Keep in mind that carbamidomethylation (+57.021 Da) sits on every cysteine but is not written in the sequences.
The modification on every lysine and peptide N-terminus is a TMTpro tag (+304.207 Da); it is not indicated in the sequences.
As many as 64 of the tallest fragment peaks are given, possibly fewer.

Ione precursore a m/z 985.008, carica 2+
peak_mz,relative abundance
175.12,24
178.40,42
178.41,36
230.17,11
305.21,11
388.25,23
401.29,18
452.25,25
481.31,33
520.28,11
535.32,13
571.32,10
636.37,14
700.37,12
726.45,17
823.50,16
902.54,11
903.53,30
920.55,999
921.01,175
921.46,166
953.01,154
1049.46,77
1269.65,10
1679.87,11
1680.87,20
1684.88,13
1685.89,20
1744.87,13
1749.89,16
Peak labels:
ion	m/z
y1 +R	175.12
y3 +LI	401.29
y6 +PVE	726.45
y7 +P	823.50
y8 +P	920.55
y11 +SM(+15.99)D	1269.65
b1 +M(+15.99)	452.25
b3 +FT	700.37
b6 +SM(+15.99)D	1049.46
y8-H2O	902.54
y8-NH3	903.53
b2-CH4SO	535.32
b3-CH4SO	636.37
a2	571.32
parent-CH4SO^2	953.01
int(PPPVE)	520.28
cleaved tag	305.21
Plausible peptides: {"M(+15.99)FTSM(+15.99)DPPPVELIR": "near certain"}
Modifications: oxidation on M1 and oxidation on M5; Chemical formula: C81[13C]7H142N18[15N]2O26S2; Matched intensity: 71%; Bond coverage: 7 of 13; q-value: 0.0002; Protein: Negative elongation factor C/D (NELFCD, Q8IXH7); Position in protein: 316-329; Observed mass: 1968.001 Da

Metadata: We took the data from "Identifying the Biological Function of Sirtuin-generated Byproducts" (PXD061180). Taxonomy: Homo sapiens. The sample: strain: HCT116; material: cell lysate; extract: soluble fraction after 48-58 °C heat gradient; multiplexed treatments: water control, O-acetyl-ADP-ribose, ADP-ribose, nicotinamide, NAD, AMP (1 mM each). The digest was prepared with trypsin. Setup: Orbitrap Fusion Lumos, HCD.